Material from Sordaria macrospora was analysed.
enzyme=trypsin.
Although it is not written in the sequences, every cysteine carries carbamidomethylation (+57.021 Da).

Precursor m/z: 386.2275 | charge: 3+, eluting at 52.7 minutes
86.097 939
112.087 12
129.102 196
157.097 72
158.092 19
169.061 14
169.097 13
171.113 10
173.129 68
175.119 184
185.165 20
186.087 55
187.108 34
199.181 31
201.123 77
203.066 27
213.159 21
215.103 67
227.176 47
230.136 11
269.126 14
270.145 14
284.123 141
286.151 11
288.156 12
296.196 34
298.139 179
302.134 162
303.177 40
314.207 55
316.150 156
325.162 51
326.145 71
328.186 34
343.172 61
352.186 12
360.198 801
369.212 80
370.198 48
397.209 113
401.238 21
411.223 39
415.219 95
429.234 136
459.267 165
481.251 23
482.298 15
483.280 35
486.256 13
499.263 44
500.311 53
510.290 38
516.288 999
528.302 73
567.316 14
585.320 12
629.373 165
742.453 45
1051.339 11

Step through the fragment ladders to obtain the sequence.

Precursor m/z = 386.2275, charge = 3+, neutral mass = 1155.661 Da.

y ions in order from the C-terminus, measured from water plus a proton (19.018):
y1 175.119: +156.101 = R
y2 303.177: +128.058 = Q
y3 360.198: +57.021 = G
y4 459.267: +99.069 = V
y5 516.288: +57.021 = G
y6 629.373: +113.085 = L/I
y7 742.453: +113.080 = L/I
From the last y ion to the intact peptide (MH+): 414.21 = residues left unassigned

We read the b series from the N-terminus, starting from a proton (1.007):
b2 215.103: +214.096 = a mass that would fit D + V
b3 302.134: +87.031 = S
b4 415.219: +113.085 = L/I
b5 528.302: +113.083 = L/I

That gives <214.096>SLLLGVGQR; these steps do not settle the rest. L stands for leucine or isoleucine, which have the same mass.

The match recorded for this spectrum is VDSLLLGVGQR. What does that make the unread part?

The gap of 214.096 is VD, calculated 214.095.
The peptide's calculated mass is 1155.661 Da.

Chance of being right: 0.99
Ion assignments:
- 516.288: y5
- 86.097: imm L/I
- 360.198: y3
- 129.102: internal GV-CO
- 175.119: y1
- 298.139: internal DSL-H2O
- 629.373: y6
- 459.267: y4
- 302.134: b3
- 316.150: internal DSL
- 284.123: b3-H2O
- 429.234: internal DSLL
- 397.209: b4-H2O
- 415.219: b4
- 201.123: internal SL
- 528.302: b5
- 157.097: internal GV
- 173.129: internal SL-CO
- 215.103: b2
- 343.172: y3-NH3
- 314.207: internal SLL
- 186.087: internal GQ
- 227.176: internal LL
- 742.453: y7
- 499.263: y5-NH3
- 303.177: y2
- 510.290: b5-H2O
- 187.108: a2
- 296.196: internal SLL-H2O
- 199.181: internal LL-CO
- 203.066: internal DS
- 158.092: y1-NH3
- 112.087: imm R-NH3
- 230.136: y4++
- 286.151: y2-NH3
- 171.113: internal LG